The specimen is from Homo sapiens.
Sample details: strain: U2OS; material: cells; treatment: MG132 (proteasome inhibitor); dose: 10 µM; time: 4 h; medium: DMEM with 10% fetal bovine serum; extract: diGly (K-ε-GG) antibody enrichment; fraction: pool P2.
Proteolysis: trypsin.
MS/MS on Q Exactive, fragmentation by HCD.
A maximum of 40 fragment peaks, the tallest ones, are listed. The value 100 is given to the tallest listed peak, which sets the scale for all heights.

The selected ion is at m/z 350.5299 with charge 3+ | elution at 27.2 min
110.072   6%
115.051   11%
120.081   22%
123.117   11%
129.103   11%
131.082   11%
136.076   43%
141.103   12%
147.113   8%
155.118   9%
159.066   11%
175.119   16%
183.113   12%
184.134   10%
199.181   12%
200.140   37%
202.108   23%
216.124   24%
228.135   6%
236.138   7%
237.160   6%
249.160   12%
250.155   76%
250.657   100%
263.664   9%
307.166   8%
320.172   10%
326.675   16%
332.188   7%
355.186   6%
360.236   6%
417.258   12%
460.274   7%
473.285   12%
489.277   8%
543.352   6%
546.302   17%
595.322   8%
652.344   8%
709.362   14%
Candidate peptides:
* NLLYEK(gg)R (confidence 90%)
Mods: a diglycine remnant of ubiquitin on K6 | Chemical formula: C46H76N14O14 | Mass error: +1.3 ppm | Explained intensity: 23% | Cleavages seen: 5 of 6 | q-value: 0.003 | Source protein: Proteasome subunit beta type-3 (PSMB3, P49720) | Protein's organism: Homo sapiens | Measured neutral mass: 1048.568 Da | Stretches of unproven order: N1-L2
Interpreted peaks:
m/z 175.119: y1
m/z 417.258: y2
m/z 546.302: y3
m/z 709.362: y4
m/z 355.186: y4²⁺
m/z 228.135: b2
m/z 200.140: a2
m/z 136.076: Imm-Y